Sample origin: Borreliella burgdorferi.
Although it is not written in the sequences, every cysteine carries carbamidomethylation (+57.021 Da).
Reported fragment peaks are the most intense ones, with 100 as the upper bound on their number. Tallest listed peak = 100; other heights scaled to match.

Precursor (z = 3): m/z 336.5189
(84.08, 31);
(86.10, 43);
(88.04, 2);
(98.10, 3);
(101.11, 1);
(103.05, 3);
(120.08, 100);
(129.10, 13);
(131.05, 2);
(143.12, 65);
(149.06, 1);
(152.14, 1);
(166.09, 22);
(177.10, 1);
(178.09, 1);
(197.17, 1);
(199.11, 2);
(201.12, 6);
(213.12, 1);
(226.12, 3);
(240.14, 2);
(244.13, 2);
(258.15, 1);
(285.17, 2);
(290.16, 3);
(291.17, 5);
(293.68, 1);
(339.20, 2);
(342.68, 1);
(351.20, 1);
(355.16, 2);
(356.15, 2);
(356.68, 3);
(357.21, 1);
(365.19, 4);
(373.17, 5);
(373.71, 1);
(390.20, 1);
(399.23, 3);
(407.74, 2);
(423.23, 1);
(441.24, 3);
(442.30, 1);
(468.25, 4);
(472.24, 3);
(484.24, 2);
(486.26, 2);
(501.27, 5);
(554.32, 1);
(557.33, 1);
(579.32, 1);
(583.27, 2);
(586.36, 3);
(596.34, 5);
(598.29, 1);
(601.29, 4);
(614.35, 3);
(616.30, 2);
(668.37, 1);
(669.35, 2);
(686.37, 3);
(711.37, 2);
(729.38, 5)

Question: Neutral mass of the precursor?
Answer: 1006.535 Da, which is the difference m/z − 1.00728 multiplied by 3.

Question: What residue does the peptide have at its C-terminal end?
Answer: That is phenylalanine (F).

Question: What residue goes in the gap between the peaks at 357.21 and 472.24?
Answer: The gap equals 115.03 and corresponds to asparagine (N) with deamidation, which has a residue mass of 115.03.

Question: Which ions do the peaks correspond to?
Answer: 166.09 (y1) | 201.12 (b2) | 357.21 (b3) | 472.24 (b4) | 601.29 (b5) | 729.38 (b6) | 365.19 (b6(2+)) | 339.20 (b3-H2O) | 583.27 (b5-H2O) | 711.37 (b6-H2O) | 356.68 (b6-NH3(2+)) | 240.14 (int(EK-H2O)) | 258.15 (int(EK)) | 355.16 (int(N(deam)EK-H2O)) | 373.17 (int(N(deam)EK)) | 84.08 (Imm-K-NH3) | 86.10 (Imm-L/I) | 101.11 (Imm-K) | 120.08 (Imm-F)

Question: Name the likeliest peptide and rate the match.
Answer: ISRN(deam)EKIF
Conf.: 90%